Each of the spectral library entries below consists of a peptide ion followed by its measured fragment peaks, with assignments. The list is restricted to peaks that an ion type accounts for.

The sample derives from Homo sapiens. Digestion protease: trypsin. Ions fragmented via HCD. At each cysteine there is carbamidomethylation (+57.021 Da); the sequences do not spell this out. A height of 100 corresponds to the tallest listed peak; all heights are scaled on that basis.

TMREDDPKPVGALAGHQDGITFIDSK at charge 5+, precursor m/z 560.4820
110.071  3 [imm. H]; 120.081  17 [imm. F]; 129.102  20 [y1-H2O]
130.086  2 [y1-NH3]; 147.113  4 [y1]; 169.133  7 [internal PV-CO]
197.128  4 [internal PV]; 216.134  4 [y2-H2O]; 221.128  16 [internal TF-CO]
226.155  13 [internal PK]; 234.145  30 [y2]; 249.123  8 [internal TF]
254.150  3 [internal PVG]; 266.123  2 [internal HQ]; 305.165  4 [y5(2+)]
325.187  4 [internal PVGA]; 349.171  20 [y3]; 355.689  5 [y6(2+)]
376.186  2 [internal FID]; 462.255  29 [y4]; 477.235  2 [internal TFID]
487.223  4 [b8(2+)]; 550.337  4 [internal PKPVGA]; 585.285  2 [b10(2+)]
609.324  27 [y5]; 613.794  3 [b11(2+)]; 633.265  6 [b5]
640.306  3 [b18(3+)]; 649.312  9 [b12(2+)]; 692.361  2 [y6-H2O]
694.842  5 [y13(2+)]; 697.002  2 [b20(3+)]; 705.853  3 [b13(2+)]
710.370  23 [y6]; 730.274  3 [b6-H2O]; 748.291  100 [b6]
838.413  3 [b16(2+)]; 838.915  3 [b16(2+) iso1]; 845.343  4 [b7]
973.439  8 [b8]
Chance of being right: 0.99

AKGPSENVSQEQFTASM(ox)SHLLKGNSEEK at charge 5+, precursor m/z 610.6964
120.081  59 [b3-H2O(2+)]; 129.102  93 [y1-H2O]; 147.113  16 [y1]
200.139  28 [b2]; 216.098  40 [internal SQ]; 221.128  28 [b5(2+)]
231.113  18 [internal FT-H2O]; 240.098  40 [internal QE-H2O]; 249.122  16 [internal FT]
258.107  21 [internal QE]; 258.144  14 [y2-H2O]; 276.157  28 [y2]
435.720  19 [b9(2+)]; 492.575  18 [y13(3+)]; 516.258  25 [y14(3+)]
549.940  39 [y15(3+)]; 570.287  16 [b6]; 598.961  34 [y16(3+)]
621.332  22 [y11(2+)]; 663.287  36 [y6]; 667.307  15 [b7-NH3]
684.331  85 [b7]; 694.844  14 [y12(2+)]; 695.343  14 [y12(2+) iso1]
706.359  24 [y13-CH4SO(2+)]; 716.003  19 [b20(3+)]; 738.361  100 [y13(2+)]
741.879  32 [y14-CH4SO(2+)]; 766.377  17 [b8-NH3]; 773.880  92 [y14(2+)]
783.398  60 [b8]; 791.388  21 [y7]; 792.404  43 [y15-CH4SO(2+)]
815.895  19 [y15-NH3(2+)]; 824.403  83 [y15(2+)]; 870.429  31 [b9]
897.938  52 [y16(2+)]; 899.428  17 [y24(3+)]; 904.475  25 [y8]
998.490  17 [b10]; 1026.492  14 [y18(2+)]
Chance of being right: 0.99

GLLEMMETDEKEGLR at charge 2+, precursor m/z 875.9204
102.056  12 [imm. E]; 104.053  13 [imm. M]; 143.118  34 [a2]
171.113  38 [b2]; 175.119  39 [y1]; 215.139  11 [internal LE-CO]
233.095  7 [internal EM-CO]; 243.134  54 [internal LE]; 261.091  21 [internal EM]
284.197  62 [b3]; 300.156  11 [internal EGL]; 345.225  42 [y3]
374.174  21 [internal LEM]; 385.245  17 [a4]; 413.240  46 [b4]
474.269  18 [y4]; 516.285  11 [a5]; 544.281  18 [b5]
602.362  21 [y5]; 604.286  17 [y10(2+)]; 669.806  35 [y11(2+)]
675.325  9 [b6]; 725.321  14 [y12-H2O(2+)]; 731.405  33 [y6]
734.326  32 [y12(2+)]; 790.868  39 [y13(2+)]; 846.437  33 [y7]
866.922  27 [prec-H2O(2+)]; 947.480  69 [y8]; 1058.511  12 [y9-H2O]
1076.522  89 [y9]; 1207.563  100 [y10]; 1338.604  67 [y11]
1467.646  37 [y12]
Chance of being right: 0.99